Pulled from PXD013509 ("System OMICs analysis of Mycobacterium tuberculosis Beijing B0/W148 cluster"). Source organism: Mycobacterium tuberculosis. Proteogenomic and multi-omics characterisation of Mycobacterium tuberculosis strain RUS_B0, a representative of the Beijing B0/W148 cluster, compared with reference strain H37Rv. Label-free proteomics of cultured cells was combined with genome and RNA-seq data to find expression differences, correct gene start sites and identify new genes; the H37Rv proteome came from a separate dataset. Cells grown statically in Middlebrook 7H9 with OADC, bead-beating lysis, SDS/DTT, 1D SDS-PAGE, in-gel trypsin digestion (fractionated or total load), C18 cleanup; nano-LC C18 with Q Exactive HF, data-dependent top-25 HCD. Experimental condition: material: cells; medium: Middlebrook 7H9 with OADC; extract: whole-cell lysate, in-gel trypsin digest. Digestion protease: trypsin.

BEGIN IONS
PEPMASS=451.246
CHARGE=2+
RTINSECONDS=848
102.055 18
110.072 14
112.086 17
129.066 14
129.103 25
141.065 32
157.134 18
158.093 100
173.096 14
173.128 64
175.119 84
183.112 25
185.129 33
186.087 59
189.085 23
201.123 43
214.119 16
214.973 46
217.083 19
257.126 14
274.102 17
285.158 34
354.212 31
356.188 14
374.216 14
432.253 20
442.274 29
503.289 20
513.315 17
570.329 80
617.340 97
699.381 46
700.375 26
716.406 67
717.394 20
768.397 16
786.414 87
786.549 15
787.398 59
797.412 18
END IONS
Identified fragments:
- imm. R-NH3, 112.086
- a2, 158.093
- y1, 175.119
- b2, 186.087
- int. NAA, 257.126
- b3, 285.158
- y4, 432.253
- y5, 503.289
- y6, 617.340
- y7-NH3, 699.381
- y7, 716.406
Candidate: NAVNAAVSR
Conf.: 99%
Modifications: none | Formula: C36H64N14O13 | Matched intensity: 40% | Observed mass: 900.477 Da | Residues the ladder does not order: N1-A2, A6-S8